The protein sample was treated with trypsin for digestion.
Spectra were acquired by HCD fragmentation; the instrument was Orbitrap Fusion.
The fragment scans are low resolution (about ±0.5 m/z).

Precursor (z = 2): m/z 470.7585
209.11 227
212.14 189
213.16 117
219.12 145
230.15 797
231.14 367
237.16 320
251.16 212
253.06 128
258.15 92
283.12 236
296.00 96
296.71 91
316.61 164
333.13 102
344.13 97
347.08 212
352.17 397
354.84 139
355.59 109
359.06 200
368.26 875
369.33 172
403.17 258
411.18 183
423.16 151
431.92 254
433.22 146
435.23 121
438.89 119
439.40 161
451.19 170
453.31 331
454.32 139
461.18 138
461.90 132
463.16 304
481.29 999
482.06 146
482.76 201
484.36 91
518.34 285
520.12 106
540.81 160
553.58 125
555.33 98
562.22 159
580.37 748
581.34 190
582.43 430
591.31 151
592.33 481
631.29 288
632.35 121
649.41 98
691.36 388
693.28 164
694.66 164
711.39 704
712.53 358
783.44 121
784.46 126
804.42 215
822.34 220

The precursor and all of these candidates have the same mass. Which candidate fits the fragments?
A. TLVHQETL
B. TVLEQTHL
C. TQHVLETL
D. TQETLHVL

The answer is D. Compare the matched b and y ions: 2 for A, 0 for B, 3 for C and 8 for D.

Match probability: 0.99
Explained peaks: y3 368.26, y4 481.29, y5 582.43, y6 711.39, b2 230.15, b3 359.06, b2-H2O 212.14, b5-H2O 555.33, p-H2O^2 461.90, y3 isotope 369.33, y6 isotope 712.53